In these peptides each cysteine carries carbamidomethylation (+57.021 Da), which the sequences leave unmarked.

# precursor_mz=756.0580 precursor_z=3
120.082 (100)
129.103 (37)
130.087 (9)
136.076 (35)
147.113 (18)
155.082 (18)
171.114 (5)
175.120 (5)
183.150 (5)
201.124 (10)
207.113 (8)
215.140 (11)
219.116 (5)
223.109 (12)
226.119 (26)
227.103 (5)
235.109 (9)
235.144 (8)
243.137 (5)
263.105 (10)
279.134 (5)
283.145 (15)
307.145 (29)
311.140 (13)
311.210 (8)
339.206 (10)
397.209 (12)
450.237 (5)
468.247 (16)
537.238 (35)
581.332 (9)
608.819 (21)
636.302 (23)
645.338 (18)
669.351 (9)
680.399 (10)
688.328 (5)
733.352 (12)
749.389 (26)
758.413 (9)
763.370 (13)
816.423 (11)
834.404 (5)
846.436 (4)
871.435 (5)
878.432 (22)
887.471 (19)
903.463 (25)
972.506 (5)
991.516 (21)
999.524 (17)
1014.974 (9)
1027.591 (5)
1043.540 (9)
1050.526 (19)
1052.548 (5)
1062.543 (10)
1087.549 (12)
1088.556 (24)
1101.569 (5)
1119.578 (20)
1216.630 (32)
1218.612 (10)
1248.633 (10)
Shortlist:
#1 YAKPESGIGFPGALELVTECK - 0.99
Mods: only the fixed ones
Chemical formula: C102H160N24O32S
Theoretical neutral mass: 2265.1351 Da
Precursor mass error: +7.5 ppm
Explained intensity: 68%
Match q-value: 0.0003
Stretches of unproven order: Y1-A2, K3-G7, T18-E19
Fragment annotation: 120.08 -> imm F, 129.10 -> y1-H2O, 130.09 -> y1-NH3, 136.08 -> imm Y, 147.11 -> y1, 155.08 -> PG internal, 171.11 -> GI internal, 201.12 -> VT internal, 207.11 -> a2, 215.14 -> LE-CO internal, 226.12 -> PGA internal, 227.10 -> PE internal, 235.11 -> b2, 243.14 -> LE internal, 307.15 -> y2, 339.21 -> PGAL internal, 468.25 -> PGALE internal, 537.24 -> y4, 581.33 -> PGALEL internal, 608.82 -> y11^2+, 636.30 -> y5, 733.35 -> b7, 749.39 -> y6, 846.44 -> b8, 878.43 -> y7, 903.46 -> b9, 991.52 -> y8, 1043.54 -> y20-NH3^2+, 1050.53 -> b10, 1062.54 -> y9, 1101.57 -> y10-H2O, 1119.58 -> y10, 1216.63 -> y11

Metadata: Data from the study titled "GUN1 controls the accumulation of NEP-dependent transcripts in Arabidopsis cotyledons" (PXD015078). This one is from Arabidopsis thaliana. Sample details: strain: Col-0; genotype: wild type; material: seedlings (cotyledons); treatment: none (no lincomycin); time: 6 days after sowing; extract: soluble protein fraction. Proteins were cut into peptides with trypsin. MS/MS acquired on Q Exactive.